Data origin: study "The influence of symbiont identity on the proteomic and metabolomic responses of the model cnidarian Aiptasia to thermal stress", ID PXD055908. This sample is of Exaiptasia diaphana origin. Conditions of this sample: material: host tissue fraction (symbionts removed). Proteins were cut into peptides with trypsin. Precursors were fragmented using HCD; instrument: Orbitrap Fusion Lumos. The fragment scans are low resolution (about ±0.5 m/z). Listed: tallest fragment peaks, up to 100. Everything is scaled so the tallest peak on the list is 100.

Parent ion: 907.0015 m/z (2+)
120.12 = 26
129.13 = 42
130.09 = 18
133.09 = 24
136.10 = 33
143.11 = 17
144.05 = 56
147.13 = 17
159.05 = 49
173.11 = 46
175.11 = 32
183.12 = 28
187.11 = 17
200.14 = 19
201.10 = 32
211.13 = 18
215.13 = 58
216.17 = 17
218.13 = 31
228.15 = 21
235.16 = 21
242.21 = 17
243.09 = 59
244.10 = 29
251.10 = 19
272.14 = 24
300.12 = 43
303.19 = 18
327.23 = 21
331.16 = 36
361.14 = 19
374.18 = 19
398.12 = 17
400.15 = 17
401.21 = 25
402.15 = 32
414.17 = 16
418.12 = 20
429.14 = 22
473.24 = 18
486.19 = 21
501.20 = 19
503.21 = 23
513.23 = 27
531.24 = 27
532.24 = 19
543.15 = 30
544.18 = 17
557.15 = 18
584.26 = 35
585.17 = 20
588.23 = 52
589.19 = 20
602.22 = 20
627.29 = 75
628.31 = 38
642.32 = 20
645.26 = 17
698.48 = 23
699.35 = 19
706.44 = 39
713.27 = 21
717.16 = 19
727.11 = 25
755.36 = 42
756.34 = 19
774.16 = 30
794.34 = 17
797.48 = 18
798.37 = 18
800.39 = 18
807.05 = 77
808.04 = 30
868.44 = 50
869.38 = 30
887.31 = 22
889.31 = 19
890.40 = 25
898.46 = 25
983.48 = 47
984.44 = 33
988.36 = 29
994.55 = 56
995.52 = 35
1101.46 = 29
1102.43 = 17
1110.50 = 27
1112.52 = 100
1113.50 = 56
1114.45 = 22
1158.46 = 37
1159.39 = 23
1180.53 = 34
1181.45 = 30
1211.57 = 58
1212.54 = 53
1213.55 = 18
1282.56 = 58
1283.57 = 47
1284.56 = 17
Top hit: TVC(+57.02)GLAVEDIKPELLR
Certainty: very strong, 99%
Also possible: none
Chemical formula: C79H137N21O25S
Theoretical neutral mass: 1811.9815 Da
Mass error: +3.8 ppm
Intensity explained: 36%
Cleavages seen: 12 of 15
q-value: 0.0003
Source protein: Enoyl reductase (ER) domain-containing protein (A0A913XHW3)
Protein positions: 312-327
Neutral mass: 1811.988 Da
Order not fixed by the main ion series: T1-V2, P12-E13
Peaks accounted for: a2 = 173.11 | y1 = 175.11 | b2 = 201.10 | b3 = 361.14 | b4-H2O = 400.15 | y3 = 401.21 | b4 = 418.12 | a5 = 503.21 | y4-NH3 or b5-H2O = 513.23 | b5 = 531.24 | b6-H2O = 584.26 | b6 = 602.22 | y5 = 627.29 | y5 M+1 = 628.31 | y12(2+) = 698.48 | y6 = 755.36 | y6 M+1 = 756.34 | y14(2+) = 807.05 | y7 = 868.44 | y7 M+1 = 869.38 | y8 = 983.48 | y8 M+1 = 984.44 | y9 = 1112.52 | y9 M+1 = 1113.50 | y10 = 1211.57 | y10 M+1 = 1212.54 | y11 = 1282.56